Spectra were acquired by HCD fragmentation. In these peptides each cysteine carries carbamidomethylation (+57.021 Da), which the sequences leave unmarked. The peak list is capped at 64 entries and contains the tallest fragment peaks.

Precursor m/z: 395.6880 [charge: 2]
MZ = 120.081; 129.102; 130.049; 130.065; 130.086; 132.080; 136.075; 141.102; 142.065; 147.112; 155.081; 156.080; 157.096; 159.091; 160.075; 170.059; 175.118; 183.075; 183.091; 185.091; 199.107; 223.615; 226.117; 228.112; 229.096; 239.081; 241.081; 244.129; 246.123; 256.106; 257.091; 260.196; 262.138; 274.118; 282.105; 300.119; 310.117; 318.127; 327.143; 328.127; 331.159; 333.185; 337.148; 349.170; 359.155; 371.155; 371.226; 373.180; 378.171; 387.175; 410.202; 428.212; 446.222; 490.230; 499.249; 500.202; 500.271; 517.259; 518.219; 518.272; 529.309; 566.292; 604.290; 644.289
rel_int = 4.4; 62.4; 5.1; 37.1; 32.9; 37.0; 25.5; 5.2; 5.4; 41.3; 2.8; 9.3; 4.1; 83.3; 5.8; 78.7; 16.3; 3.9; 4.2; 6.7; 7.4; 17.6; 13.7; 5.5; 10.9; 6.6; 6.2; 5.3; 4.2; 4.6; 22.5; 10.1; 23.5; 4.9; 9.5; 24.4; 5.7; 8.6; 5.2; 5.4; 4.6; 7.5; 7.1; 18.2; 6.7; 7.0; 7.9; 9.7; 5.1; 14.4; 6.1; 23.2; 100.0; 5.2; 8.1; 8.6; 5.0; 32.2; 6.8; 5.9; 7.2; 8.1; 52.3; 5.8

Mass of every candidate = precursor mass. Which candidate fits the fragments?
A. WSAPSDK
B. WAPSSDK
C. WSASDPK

Option A, WSAPSDK. Ion types: b and y; matched: 8 for A, 4 for B and 6 for C.

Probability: 99%
Fragment matches: y1-H2O (129.102), y1-NH3 (130.086), y1 (147.112), internal-PS-CO (157.096), immonium W (159.091), internal-PS (185.091), y4 2+ (223.615), y2-H2O (244.129), a2 (246.123), b2-H2O (256.106), y2 (262.138), b2 (274.118), internal-PSD-H2O (282.105), internal-PSD (300.119), b3-H2O (327.143), y3-H2O (331.159), y3 (349.170), internal-APSD (371.155), prec-NH3 2+ (387.175), y4-H2O (428.212), y4 (446.222), y5-H2O (499.249), y5 (517.259), y6 (604.290)